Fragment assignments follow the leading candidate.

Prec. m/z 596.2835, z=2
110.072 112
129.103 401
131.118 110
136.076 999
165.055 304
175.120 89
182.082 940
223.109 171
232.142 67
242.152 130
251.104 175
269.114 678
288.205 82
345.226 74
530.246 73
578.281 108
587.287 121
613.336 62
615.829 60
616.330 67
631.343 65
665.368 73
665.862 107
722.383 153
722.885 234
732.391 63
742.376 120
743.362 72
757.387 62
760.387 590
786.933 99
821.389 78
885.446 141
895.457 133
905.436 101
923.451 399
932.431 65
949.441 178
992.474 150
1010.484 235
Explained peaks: [(182.08, "y1 +Y"), (269.11, "y2 +S"), (631.34, "b6"), (760.39, "b7 +E"), (923.45, "b8 +Y"), (1010.48, "b9 +S"), (251.10, "y2-H2O"), (613.34, "b6-H2O"), (742.38, "b7-H2O"), (743.36, "b7-NH3"), (905.44, "b8-H2O"), (992.47, "b9-H2O"), (732.39, "a7"), (895.46, "a8"), (136.08, "imm. Y")]
Top hit: KLSNTSEYSY [high]
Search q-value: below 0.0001; From protein: Diadenylate cyclase (dacZ, Q6LX73); Location: 303-312; Measured neutral mass: 1190.552 Da; Order not shown by the fragments: K1-S6

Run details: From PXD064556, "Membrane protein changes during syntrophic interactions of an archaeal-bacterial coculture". Species listed for the study: Nitratidesulfovibrio vulgaris str. Hildenborough and Methanococcus maripaludis S2. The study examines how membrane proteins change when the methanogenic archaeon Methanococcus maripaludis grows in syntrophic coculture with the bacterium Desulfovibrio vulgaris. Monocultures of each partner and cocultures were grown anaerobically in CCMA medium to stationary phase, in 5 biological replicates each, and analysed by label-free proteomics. Protease: trypsin. Spectra from Orbitrap Exploris 480, fragmentation method HCD.